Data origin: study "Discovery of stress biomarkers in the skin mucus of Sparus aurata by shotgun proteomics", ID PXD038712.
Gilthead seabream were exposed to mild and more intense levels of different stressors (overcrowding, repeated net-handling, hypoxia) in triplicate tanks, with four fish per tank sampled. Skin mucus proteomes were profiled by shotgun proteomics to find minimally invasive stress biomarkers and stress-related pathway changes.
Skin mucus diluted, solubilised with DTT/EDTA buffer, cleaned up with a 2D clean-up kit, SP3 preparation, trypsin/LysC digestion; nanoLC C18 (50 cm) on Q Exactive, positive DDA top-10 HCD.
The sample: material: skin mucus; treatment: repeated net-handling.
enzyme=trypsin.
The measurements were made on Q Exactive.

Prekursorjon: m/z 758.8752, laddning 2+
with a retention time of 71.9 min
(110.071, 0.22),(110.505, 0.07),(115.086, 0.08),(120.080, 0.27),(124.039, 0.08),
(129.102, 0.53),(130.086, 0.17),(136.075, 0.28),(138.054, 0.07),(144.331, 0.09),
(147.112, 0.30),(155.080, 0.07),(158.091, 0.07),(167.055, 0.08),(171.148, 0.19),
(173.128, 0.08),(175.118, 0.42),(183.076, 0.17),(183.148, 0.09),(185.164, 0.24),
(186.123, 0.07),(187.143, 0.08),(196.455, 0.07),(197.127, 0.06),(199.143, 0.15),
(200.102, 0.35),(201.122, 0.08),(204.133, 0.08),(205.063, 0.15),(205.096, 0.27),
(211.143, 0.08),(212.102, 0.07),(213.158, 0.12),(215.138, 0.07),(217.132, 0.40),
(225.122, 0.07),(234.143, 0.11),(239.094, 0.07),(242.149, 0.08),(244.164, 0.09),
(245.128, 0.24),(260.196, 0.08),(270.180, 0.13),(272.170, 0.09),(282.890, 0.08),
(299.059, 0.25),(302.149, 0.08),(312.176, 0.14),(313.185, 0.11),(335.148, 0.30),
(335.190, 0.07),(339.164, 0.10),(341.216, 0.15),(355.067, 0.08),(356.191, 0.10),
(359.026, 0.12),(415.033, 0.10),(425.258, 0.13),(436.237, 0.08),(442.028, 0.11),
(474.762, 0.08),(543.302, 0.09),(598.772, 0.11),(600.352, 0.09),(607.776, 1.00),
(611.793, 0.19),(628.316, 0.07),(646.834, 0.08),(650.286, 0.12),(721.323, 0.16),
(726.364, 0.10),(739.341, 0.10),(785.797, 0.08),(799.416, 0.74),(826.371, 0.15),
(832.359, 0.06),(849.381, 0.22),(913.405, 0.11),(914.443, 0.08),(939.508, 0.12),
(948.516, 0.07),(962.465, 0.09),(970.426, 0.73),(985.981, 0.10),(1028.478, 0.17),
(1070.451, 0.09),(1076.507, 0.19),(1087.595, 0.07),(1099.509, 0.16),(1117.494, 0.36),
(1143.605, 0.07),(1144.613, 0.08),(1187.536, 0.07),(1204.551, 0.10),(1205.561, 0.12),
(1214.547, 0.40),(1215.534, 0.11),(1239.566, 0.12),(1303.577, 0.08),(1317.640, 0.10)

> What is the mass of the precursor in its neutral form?
1515.736 Da. Working: subtract the proton mass 1.00728 from the m/z, then multiply by 2.

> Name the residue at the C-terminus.
R = arginine.

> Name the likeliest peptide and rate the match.
AQLQNLQASLDC[Carbamidomethyl]R - 0.90

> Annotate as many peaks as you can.
175.118: y1, 200.102: b2, 335.148: y2, 849.381: y7, 1076.507: y9, 183.076: b2-17, 721.323: y6, 650.286: y5, 1205.561: y10 isotope, 313.185: b3, 1317.640: y11, 1204.551: y10, 962.465: y8, 158.091: y1-17, 1187.536: y10-17, 832.359: y7-17

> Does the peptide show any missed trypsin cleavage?
Missed cleavages: none.

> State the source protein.
FYVE and coiled-coil domain autophagy adaptor 1 (FYCO1, A0A671VCK0), residues 457 to 469.